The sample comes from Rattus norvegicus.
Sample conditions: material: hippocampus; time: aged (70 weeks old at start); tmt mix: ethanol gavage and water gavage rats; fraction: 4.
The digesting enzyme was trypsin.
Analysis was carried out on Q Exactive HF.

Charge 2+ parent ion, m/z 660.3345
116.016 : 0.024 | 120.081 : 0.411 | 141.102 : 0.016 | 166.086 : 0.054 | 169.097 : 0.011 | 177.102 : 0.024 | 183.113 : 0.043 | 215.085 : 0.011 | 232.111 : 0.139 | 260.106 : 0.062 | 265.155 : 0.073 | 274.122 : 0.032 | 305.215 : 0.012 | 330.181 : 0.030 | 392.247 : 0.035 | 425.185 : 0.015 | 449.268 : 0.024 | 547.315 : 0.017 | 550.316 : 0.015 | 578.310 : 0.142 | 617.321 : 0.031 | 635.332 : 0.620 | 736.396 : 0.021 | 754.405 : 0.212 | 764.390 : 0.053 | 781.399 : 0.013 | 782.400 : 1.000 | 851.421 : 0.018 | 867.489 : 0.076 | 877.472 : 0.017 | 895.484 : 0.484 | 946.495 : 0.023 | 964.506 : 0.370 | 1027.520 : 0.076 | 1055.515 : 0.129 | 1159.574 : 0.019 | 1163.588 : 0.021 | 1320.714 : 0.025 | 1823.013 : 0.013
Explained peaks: y1 at 166.086; y2 at 265.155; y3 at 425.185; b1 at 392.247; b2 at 449.268; b3 at 578.310; b4 at 635.332; b5 at 782.400; b6 at 895.484; b7 at 1055.515; b4-H2O at 617.321; b5-H2O at 764.390; b6-H2O at 877.472; a3 at 550.316; a5 at 754.405; a6 at 867.489; a7 at 1027.520; internal C[Carbamidomethyl]V-CO at 232.111; internal C[Carbamidomethyl]V at 260.106; internal LC[Carbamidomethyl] at 274.122; imm. F at 120.081; intact tag at 305.215
Putative peptide: [TMTpro]-SGEGFLC[Carbamidomethyl]VF
Conf.: confident, 99%
Elemental formula: C54[13C]7H91N11[15N]2O17S
Calculated mass: 1318.6552 Da
Mass error: -0.6 ppm
Intensity explained: 84%
Bonds covered: 8 of 8
Protein: Ras-related protein Ral-A (Rala, P63322)
Protein positions: 85-93
Residues the ladder does not order: none